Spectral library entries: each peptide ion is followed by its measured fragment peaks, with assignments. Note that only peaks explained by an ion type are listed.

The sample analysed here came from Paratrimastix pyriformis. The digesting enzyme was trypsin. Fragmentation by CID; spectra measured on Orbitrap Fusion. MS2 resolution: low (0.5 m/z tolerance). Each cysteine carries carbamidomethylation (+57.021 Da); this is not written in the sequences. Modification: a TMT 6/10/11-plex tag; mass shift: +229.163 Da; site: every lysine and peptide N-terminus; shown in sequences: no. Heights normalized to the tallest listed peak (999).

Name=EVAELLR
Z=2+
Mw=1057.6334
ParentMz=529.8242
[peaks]
658.31: 999 = b4
771.45: 906 = b5
401.30: 665 = y3
884.49: 483 = b6
175.20: 277 = y1
700.37: 277 = y6
520.79: 273 = precursor-18^2
359.22: 234 = b1
458.23: 229 = b2
601.38: 144 = y5
659.47: 131 = b4+i
331.29: 101 = a1
271.18: 96 = y2-17
630.38: 93 = a4
513.34: 86 = y4-17
384.30: 62 = y3-17
885.62: 45 = b6+i
158.08: 40 = y1-17
288.27: 39 = y2
430.36: 35 = a2
402.25: 34 = y3+i
683.41: 22 = y6-17
701.40: 16 = y6+i
602.18: 11 = y5+i
$$$$
P(correct): 0.90

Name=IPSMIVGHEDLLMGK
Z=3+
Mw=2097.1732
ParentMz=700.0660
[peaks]
655.09: 999 = b10^2
711.69: 689 = b11^2
564.32: 537 = y3
433.30: 418 = y2
597.51: 330 = b9^2
767.76: 327 = b12^2
677.38: 303 = y4
878.79: 174 = y14^2
533.02: 150 = b8^2
905.50: 150 = y6
927.53: 132 = b7
565.37: 115 = y3+i
870.48: 106 = b6
771.39: 105 = b5
790.41: 100 = y5
376.28: 92 = y1
434.25: 91 = y2+i
833.28: 91 = b13^2
678.47: 91 = y4+i
906.53: 90 = y6+i
1034.62: 88 = y7
343.32: 82 = b1
871.47: 64 = b6+i
658.36: 63 = b4
1035.58: 57 = y7+i
791.48: 46 = y5+i
1228.72: 24 = y9
377.18: 15 = y1+i
$$$$
P(correct): 0.99

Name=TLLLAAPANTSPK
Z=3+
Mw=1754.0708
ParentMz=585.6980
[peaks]
632.93: 999 = b11-18^2
473.28: 996 = y2
812.52: 779 = b6
463.44: 726 = y7-18^2
598.38: 515 = b10^2
472.23: 514 = y7^2
641.98: 306 = b11^2
560.25: 296 = y3
579.58: 191 = precursor-18^3
813.71: 143 = b6+i
741.41: 135 = b5
474.38: 126 = y2+i
406.84: 122 = b6^2
379.32: 118 = y5-18^2
371.38: 98 = b5^2
455.34: 85 = b7^2 or y2-18
670.43: 79 = b4
490.85: 78 = b8^2
661.26: 67 = y4
980.67: 67 = b8
775.41: 66 = y5
547.90: 63 = b9^2
1094.70: 54 = b9
561.21: 43 = y3+i
757.44: 43 = y5-18
925.47: 42 = y7-18
507.76: 41 = y8^2
557.29: 40 = b3
643.38: 36 = y4-18
376.30: 35 = y1
926.58: 32 = y7-18+i
534.29: 25 = y9-18^2
758.51: 24 = y5-18+i
388.34: 22 = y5^2
742.43: 20 = b5+i
1095.74: 15 = b9+i
671.61: 11 = b4+i
981.74: 11 = b8+i
662.22: 11 = y4+i
558.42: 11 = b3+i
$$$$
P(correct): 0.99